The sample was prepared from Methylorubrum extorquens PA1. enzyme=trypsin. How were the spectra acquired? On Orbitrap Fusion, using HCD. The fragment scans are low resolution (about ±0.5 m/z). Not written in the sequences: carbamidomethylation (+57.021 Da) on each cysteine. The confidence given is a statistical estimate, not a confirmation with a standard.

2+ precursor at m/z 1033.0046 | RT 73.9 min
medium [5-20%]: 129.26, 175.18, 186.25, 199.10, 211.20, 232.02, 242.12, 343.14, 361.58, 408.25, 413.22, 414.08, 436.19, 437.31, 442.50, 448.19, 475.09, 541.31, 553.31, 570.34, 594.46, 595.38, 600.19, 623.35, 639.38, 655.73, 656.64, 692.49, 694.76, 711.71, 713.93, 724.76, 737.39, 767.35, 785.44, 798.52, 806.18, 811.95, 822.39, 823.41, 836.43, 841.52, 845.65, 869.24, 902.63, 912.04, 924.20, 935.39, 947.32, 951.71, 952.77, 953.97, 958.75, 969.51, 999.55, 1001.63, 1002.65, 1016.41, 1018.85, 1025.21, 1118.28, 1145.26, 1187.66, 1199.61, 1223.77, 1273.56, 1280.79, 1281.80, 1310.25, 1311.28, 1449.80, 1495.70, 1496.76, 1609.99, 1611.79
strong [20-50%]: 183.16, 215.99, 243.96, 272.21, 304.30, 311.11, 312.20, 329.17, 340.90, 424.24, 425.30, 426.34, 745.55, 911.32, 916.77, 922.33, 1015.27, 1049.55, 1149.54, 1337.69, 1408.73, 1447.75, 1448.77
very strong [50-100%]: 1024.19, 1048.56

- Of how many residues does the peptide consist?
  Residue count: 20.

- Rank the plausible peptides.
    QSLLQSAGMTPEGAVFSEGR, very high

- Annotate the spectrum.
  y1 at 175.18 | b2-NH3 at 199.10 | b2 at 215.99 | y2 at 232.02 | b3-H2O at 311.11 | b3 at 329.17 | b4-H2O at 424.24 | b4-NH3 at 425.30 | b4 at 442.50 | y4 at 448.19 | b5-NH3 at 553.31 | b5 at 570.34 | y5 at 595.38 | b6-H2O at 639.38 | b8-H2O at 767.35 | b8 at 785.44 | y8 at 822.39 | y8 isotope at 823.41 | y17 2+ at 869.24 | b9 or y18-H2O 2+ at 916.77 | b10-H2O at 999.55 | parent-H2O 2+ at 1024.19 | y10 at 1048.56 | y10 isotope at 1049.55 | y11 at 1149.54 | y12 at 1280.79 | y12 isotope at 1281.80 | y13 at 1337.69 | y14 at 1408.73 | y15 at 1495.70 | y15 isotope at 1496.76